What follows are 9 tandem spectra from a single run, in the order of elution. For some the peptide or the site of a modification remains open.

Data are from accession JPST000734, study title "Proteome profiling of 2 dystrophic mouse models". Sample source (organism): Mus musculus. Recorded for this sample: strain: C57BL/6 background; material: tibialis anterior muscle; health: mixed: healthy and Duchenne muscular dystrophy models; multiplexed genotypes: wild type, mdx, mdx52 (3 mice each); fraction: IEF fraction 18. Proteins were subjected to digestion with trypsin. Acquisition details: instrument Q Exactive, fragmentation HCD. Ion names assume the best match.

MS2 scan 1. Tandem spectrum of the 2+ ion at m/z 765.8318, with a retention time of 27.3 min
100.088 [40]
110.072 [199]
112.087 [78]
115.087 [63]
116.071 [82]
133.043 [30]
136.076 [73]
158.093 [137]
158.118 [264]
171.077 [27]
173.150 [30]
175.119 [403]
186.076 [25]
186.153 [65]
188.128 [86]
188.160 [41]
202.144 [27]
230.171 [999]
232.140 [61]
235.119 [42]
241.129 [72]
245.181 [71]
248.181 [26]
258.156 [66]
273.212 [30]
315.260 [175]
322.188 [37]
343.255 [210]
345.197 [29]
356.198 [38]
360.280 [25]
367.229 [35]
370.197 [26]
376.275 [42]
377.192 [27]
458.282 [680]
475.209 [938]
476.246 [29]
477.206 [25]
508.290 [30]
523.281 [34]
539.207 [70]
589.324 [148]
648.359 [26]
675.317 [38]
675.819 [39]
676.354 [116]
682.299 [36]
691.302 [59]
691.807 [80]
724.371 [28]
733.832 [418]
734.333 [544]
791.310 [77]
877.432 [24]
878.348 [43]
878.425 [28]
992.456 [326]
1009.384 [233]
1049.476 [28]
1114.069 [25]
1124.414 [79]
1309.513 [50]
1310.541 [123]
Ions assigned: whole tag at 230.171 | y4-CH4SO at 475.209 | b2 at 458.282 | precursor-CH4SO 2+ isotope at 734.333 | precursor-CH4SO 2+ at 733.832 | y1 at 175.119 | b7 at 992.456 | y9-CH4SO at 1009.384 | b1 at 343.255 | a1 at 315.260 | b3 at 589.324 | y1-NH3 at 158.093 | b4 at 676.354 | y10-CH4SO at 1124.414 | imm(R-NH3) at 112.087 | y7-CH4SO at 791.310 | y4 at 539.207 | y2-CH4SO at 258.156 | y8-CH4SO at 878.348 | imm(C(cam)) at 133.043 | b8 at 1049.476 | a4 at 648.359 | b6 at 877.432
Peptide call: (tmt)-IDMSSNN(deam)GC(cam)M(ox)R (prob. 98%)
Elemental formula: C55[13C]4H100N17[15N]O23S3
Mass error: +1.0 ppm
Backbone bonds with an ion: 8 of 10
Source protein: Bifunctional glutamate/proline--tRNA ligase (Eprs1, Q8CGC7)

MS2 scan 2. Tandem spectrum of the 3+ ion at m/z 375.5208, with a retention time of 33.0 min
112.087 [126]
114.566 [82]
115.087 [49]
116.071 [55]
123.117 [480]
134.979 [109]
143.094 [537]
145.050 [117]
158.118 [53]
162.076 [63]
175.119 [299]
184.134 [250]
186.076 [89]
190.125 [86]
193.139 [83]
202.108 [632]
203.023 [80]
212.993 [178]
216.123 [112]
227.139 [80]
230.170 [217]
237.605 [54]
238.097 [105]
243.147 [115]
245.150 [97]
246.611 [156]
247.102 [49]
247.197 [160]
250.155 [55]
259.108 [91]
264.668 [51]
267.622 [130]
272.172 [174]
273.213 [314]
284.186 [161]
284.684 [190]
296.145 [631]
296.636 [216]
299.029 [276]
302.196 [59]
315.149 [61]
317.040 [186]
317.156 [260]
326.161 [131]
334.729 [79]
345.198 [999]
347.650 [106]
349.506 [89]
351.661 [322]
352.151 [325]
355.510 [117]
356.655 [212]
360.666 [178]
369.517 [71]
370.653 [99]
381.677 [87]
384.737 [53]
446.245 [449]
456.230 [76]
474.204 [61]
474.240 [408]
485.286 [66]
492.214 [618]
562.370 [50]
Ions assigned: b1 at 345.198 | a2 at 446.245 | b2 at 474.240 | y1 at 175.119 | y5-H2O 2+ at 317.156 | whole tag at 230.170 | y2 at 272.172 | y5 2+ at 326.161 | y4-H2O 2+ at 267.622 | imm(R-NH3) at 112.087 | y6-H2O 2+ at 381.677 | b2-H2O at 456.230 | precursor-H2O 3+ at 369.517
Peptide call: (tmt)-DEVELPR, carrying a calcium ion in place of two protons (+37.947 Da) at an undetermined site (prob. 90%)
Source protein: Titin (Ttn, A2ASS6)

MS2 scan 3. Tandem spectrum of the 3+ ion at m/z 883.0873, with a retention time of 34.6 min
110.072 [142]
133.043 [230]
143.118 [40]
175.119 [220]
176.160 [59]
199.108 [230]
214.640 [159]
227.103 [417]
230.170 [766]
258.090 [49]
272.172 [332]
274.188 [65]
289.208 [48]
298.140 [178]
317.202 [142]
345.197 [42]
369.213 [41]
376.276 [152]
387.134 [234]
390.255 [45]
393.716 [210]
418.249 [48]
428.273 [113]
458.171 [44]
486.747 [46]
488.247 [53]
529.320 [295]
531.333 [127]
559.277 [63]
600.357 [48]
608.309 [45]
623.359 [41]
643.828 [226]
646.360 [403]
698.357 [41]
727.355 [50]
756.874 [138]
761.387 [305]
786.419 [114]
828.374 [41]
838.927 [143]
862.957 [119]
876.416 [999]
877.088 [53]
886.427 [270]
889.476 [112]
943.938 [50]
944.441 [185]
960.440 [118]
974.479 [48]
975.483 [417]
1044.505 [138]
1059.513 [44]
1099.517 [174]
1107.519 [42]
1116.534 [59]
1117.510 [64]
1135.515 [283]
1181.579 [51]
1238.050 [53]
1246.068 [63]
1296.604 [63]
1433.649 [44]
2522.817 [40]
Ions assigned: b6 at 876.416 | whole tag at 230.170 | internal-PE at 227.103 | b7 at 975.483 | b4 at 646.360 | y2 at 272.172 | b5 at 761.387 | b8 at 1135.515 | y17 2+ at 886.427 | internal-C(cam)PE at 387.134 | internal-PE-CO at 199.108 | imm(C(cam)) at 133.043 | y13 2+ at 643.828 | y1 at 175.119 | y7 2+ at 393.716 | internal-PEA at 298.140 | y11-NH3 at 1099.517 | y3 2+ at 214.640 | b1 at 317.202 | y15 2+ at 756.874 | b3 at 531.333 | y7 at 786.419 | y3 at 428.273 | b8-H2O at 1117.510 | y11 at 1116.534 | precursor-H2O 3+ at 877.088 | y18 2+ at 943.938 | internal-C(cam)P at 258.090 | a1 at 289.208 | b2 at 418.249 | y9 2+ at 486.747 | a2 at 390.255 | y12 2+ at 608.309 | internal-C(cam)PEA at 458.171 | y10 at 1059.513 | a8 at 1107.519 | y6-NH3 at 698.357 | y16-NH3 2+ at 828.374
Peptide call: (tmt)-STLDDDVC(cam)PEAVGSGEAASERPR (prob. 99%)
Elemental formula: C104[13C]4H176N31[15N]O43S
Mass error: +0.2 ppm
Backbone bonds with an ion: 17 of 22
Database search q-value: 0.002
Source protein: Proline rich basic protein 1 (Prob1, A0A087WR45)

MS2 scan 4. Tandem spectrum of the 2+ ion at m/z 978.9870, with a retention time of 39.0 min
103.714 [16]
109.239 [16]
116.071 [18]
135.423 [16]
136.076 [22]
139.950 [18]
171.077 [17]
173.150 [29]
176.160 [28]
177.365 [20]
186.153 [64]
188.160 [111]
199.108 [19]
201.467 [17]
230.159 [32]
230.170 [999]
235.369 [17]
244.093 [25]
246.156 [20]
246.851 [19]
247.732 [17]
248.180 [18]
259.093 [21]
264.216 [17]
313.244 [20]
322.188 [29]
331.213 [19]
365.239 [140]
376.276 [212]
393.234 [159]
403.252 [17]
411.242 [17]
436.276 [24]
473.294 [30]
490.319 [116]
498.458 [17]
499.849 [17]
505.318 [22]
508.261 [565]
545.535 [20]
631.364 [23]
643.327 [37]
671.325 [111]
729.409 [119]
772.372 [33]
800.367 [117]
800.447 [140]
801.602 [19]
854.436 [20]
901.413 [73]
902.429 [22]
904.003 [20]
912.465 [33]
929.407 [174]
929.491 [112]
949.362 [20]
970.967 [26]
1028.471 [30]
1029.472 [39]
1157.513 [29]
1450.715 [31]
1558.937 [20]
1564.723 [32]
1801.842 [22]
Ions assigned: whole tag at 230.170 | b2 at 508.261 | y1 at 376.276 | b5 at 929.407 | b1 at 393.234 | a1 at 365.239 | y6 at 800.447 | y5 at 729.409 | b4 at 800.367 | y2 at 490.319 | y7 at 929.491 | b3 at 671.325 | a5 at 901.413 | a3 at 643.327 | y7-NH3 at 912.465 | a4 at 772.372 | y12 at 1564.723 | b6 at 1028.471 | y2-NH3 at 473.294 | b7 at 1157.513 | imm(Y) at 136.076 | internal-EE at 259.093
Peptide call: (tmt)-YDYEEVEAE(-h2o)GANK(tmt) (prob. 85%)
Elemental formula: C81[13C]8H131N17[15N]2O30
Mass error: +3.9 ppm
Backbone bonds with an ion: 10 of 12
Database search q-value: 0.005
Source protein: Phosphoglucomutase-1 (Pgm1, Q9D0F9)

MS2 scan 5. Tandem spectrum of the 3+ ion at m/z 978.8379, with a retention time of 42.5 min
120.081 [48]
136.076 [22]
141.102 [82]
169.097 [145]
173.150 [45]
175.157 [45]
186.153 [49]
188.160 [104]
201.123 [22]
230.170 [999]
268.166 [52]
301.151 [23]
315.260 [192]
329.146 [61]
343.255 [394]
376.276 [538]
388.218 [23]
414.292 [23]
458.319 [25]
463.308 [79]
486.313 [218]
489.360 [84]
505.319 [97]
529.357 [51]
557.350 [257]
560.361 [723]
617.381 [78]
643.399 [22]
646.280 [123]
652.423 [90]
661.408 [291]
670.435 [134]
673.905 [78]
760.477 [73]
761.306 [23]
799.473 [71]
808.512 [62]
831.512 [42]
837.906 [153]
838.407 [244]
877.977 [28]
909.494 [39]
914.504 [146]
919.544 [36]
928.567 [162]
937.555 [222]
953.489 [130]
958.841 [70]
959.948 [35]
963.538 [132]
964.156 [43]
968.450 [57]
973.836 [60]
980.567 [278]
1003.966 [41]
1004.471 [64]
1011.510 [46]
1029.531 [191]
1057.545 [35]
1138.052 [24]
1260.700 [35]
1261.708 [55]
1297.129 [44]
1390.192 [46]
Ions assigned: whole tag at 230.170 | y3 at 560.361 | y1 at 376.276 | b1 at 343.255 | y4 at 661.408 | b3 at 557.350 | b13 2+ isotope at 838.407 | b2 at 486.313 | a1 at 315.260 | b7 at 1029.531 | y7 at 928.567 | b13 2+ at 837.906 | b6 at 914.504 | internal-AP at 169.097 | b4 at 670.435 | y17 2+ at 953.489 | b4-H2O at 652.423 | internal-AP-CO at 141.102 | y2 at 463.308 | y5 at 760.477 | b5 at 799.473 | b17 2+ isotope at 1004.471 | b16 2+ at 968.450 | internal-PAV at 268.166 | a3 at 529.357 | y6 at 831.512 | b17 2+ at 1003.966 | b16-NH3 2+ at 959.948 | y11 at 1260.700 | a2 at 458.319 | y4-H2O at 643.399 | internal-VT at 201.123
Peptide call: (tmt)-LE(me)AIEDDSGRETDSSSAPAVTPSK(tmt) (prob. 90%)
Elemental formula: C117[13C]8H206N30[15N]2O48
Mass error: +1.6 ppm
Backbone bonds with an ion: 16 of 23
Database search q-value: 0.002
Source protein: Ubiquitin carboxyl-terminal hydrolase 14 (Usp14, Q9JMA1)

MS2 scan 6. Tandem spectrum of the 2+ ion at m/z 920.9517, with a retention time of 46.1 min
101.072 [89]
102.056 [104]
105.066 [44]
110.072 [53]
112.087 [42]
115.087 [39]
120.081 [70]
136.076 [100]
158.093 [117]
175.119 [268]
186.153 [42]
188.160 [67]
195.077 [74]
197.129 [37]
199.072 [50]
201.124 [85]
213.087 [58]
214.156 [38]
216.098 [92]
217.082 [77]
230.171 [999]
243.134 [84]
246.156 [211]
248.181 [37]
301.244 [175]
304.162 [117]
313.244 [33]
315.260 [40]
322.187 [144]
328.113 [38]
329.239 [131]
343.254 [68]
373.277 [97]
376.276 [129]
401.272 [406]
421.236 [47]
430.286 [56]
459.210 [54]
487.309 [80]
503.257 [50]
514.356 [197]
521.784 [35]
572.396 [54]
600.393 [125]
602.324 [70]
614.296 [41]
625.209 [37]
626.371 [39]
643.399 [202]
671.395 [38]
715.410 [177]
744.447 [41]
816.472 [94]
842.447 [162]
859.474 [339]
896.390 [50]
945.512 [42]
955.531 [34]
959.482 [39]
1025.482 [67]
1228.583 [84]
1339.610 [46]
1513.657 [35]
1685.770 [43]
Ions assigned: whole tag at 230.171 | y1 at 175.119 | a1 at 301.244 | y2 at 322.187 | b1 at 329.239 | b4 at 600.393 | y1-NH3 at 158.093 | imm(E) at 102.056 | imm(Y) at 136.076 | b3 at 487.309 | imm(F) at 120.081 | b2 at 430.286 | a4 at 572.396 | internal-LTED at 459.210 | imm(H) at 110.072 | y6 at 896.390 | imm(R-NH3) at 112.087 | b7 at 945.512 | y4 at 614.296
Peptide call: (tmt)-VTGLTEDH(ox)EYEFR (prob. 75%)

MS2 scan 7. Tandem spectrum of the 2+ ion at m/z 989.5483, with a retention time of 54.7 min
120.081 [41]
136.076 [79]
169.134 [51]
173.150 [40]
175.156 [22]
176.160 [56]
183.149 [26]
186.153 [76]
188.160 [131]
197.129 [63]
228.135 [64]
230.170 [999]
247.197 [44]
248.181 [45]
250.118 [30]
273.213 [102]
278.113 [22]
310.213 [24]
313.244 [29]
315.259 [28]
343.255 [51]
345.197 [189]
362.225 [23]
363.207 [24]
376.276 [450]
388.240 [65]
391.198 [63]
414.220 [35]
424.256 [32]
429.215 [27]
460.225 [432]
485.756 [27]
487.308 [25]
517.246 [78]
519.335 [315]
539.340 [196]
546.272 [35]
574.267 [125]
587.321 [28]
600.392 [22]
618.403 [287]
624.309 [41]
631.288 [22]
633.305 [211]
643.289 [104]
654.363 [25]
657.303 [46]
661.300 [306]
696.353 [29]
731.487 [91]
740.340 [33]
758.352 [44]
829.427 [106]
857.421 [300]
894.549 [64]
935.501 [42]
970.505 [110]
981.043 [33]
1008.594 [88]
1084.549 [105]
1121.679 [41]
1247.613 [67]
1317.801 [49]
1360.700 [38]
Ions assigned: whole tag at 230.170 | y1 at 376.276 | b2 at 460.225 | y2 at 519.335 | b5 at 661.300 | b7 at 857.421 | y3 at 618.403 | a5 at 633.305 | b1 at 345.197 | b4 at 574.267 | b8 at 970.505 | a7 at 829.427 | b9 at 1084.549 | b5-H2O at 643.289 | y4 at 731.487 | y6 at 1008.594 | imm(Y) at 136.076 | b3 at 517.246 | b10 at 1247.613 | internal-IN at 228.135 | y5 at 894.549 | internal-PV at 197.129 | internal-INY at 391.198 | internal-PV-CO at 169.134 | y9 at 1317.801 | b6 at 758.352 | y7 at 1121.679 | b11 at 1360.700 | a4 at 546.272 | b6-H2O at 740.340 | precursor-NH3 2+ at 981.043 | internal-PVIN at 424.256 | internal-NY-CO at 250.118 | internal-PVINY at 587.321 | internal-PVI at 310.213 | internal-NY at 278.113 | y3-H2O at 600.392
Peptide call: (tmt)-DDGGSPVINYIVE(me)K(tmt) (prob. 90%)
Elemental formula: C83[13C]8H146N18[15N]2O28
Mass error: -0.2 ppm
Backbone bonds with an ion: 13 of 13
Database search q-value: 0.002
Source protein: Titin (Ttn, A2ASS6)

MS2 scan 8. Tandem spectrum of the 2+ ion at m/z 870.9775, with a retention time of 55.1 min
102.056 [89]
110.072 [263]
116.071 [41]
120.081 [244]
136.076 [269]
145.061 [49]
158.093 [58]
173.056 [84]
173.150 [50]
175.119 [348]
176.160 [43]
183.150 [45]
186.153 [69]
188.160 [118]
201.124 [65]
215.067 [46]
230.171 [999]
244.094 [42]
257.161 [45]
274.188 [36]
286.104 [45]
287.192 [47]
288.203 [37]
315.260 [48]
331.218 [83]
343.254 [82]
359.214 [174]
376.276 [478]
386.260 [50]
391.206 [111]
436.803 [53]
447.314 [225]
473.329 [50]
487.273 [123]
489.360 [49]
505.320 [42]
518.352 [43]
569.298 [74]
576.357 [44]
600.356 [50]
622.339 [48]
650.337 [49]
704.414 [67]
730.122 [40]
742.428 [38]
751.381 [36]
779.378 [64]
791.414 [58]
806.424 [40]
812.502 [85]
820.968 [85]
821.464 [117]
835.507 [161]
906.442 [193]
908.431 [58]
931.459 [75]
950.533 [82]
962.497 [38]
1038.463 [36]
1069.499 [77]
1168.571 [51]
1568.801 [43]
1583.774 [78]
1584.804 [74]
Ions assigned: whole tag at 230.171 | y1 at 175.119 | imm(Y) at 136.076 | imm(F) at 120.081 | b5 at 906.442 | y7 at 835.507 | y8 at 950.533 | b6 at 1069.499 | y1-NH3 at 158.093 | b4 at 791.414 | b7 at 1168.571 | y2-NH3 at 257.161 | y2 at 274.188
Peptide call: (tmt)-AFK(succ)DDYVVSLVR (prob. 90%)
Elemental formula: C77[13C]4H126N17[15N]O24
Mass error: +6.2 ppm
Backbone bonds with an ion: 6 of 11
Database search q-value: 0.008
Source protein: Large ribosomal subunit protein mL39 (Mrpl39, Q9JKF7)

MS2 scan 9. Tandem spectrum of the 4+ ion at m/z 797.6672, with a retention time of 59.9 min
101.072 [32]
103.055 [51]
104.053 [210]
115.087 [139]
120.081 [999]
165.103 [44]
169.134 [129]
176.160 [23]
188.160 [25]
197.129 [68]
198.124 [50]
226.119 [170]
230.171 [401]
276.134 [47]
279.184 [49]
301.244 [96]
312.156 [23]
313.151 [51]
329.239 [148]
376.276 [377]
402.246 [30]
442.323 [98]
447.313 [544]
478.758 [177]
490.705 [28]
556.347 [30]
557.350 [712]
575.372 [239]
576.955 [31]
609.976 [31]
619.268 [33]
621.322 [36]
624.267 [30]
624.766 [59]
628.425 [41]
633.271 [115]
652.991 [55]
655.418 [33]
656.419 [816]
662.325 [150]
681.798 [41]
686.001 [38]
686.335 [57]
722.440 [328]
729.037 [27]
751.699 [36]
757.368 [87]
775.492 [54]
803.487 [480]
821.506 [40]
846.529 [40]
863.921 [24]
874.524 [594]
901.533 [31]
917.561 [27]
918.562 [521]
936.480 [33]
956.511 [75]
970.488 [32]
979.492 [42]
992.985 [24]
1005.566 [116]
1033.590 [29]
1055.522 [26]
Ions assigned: imm(F) at 120.081 | b4 at 656.419 | b3 at 557.350 | b6 at 874.524 | y2 at 447.313 | y6 at 918.562 | b5 at 803.487 | whole tag at 230.171 | y1 at 376.276 | y4 at 722.440 | y3 at 575.372 | imm(M) at 104.053 | internal-PQ at 226.119 | b1 at 329.239 | internal-PV-CO at 169.134 | b7 at 1005.566 | b2 at 442.323 | a1 at 301.244 | internal-PV at 197.129 | a5 at 775.492 | internal-PQS at 313.151 | internal-PQ-CO at 198.124 | internal-FQ at 276.134 | y17 2+ at 979.492 | a4 at 628.425 | y5 at 821.506 | a6 at 846.529 | y9 2+ at 621.322 | imm(Q) at 101.072 | y17-H2O 2+ at 970.488 | y6-NH3 at 901.533
Peptide call: (tmt)-VIDVFAMPQSGTGVSVEAVDPVFQAK(tmt), carrying a calcium ion in place of two protons (+37.947 Da) at an undetermined site (prob. 90%)
Source protein: 26S proteasome non-ATPase regulatory subunit 14 (Psmd14, O35593)